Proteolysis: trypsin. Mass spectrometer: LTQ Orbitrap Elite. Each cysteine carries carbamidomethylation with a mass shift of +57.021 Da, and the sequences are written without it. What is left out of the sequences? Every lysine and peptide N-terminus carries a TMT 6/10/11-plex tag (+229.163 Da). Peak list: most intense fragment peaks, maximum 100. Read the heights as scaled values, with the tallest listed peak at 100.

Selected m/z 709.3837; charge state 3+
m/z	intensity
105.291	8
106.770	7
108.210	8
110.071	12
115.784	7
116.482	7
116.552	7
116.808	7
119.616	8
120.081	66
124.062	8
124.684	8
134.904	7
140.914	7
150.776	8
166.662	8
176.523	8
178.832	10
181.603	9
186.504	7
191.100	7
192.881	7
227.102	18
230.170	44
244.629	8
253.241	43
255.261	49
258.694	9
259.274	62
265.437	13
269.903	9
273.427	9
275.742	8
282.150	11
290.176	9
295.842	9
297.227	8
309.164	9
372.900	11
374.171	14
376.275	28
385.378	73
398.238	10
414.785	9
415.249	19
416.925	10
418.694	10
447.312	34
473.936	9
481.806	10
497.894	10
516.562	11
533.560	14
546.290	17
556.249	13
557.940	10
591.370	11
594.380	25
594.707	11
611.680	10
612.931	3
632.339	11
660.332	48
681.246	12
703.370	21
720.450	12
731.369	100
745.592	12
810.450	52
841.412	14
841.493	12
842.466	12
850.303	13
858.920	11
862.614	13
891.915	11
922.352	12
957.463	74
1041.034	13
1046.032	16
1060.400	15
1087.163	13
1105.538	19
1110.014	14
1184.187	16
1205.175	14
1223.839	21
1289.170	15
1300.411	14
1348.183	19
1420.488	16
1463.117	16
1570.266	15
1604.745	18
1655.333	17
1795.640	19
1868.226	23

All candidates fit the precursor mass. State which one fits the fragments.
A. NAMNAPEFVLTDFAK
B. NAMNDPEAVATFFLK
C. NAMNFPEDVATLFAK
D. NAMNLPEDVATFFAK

Select A (NAMNAPEFVLTDFAK).

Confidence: 99%
Peak identities: 120.081 -> F immonium; 230.170 -> tag ion; 374.171 -> int PEF; 376.275 -> y1; 415.249 -> b2; 447.312 -> y2; 546.290 -> b3; 594.380 -> y3; 632.339 -> a4; 660.332 -> b4; 703.370 -> a5; 731.369 -> b5; 810.450 -> y5; 957.463 -> b7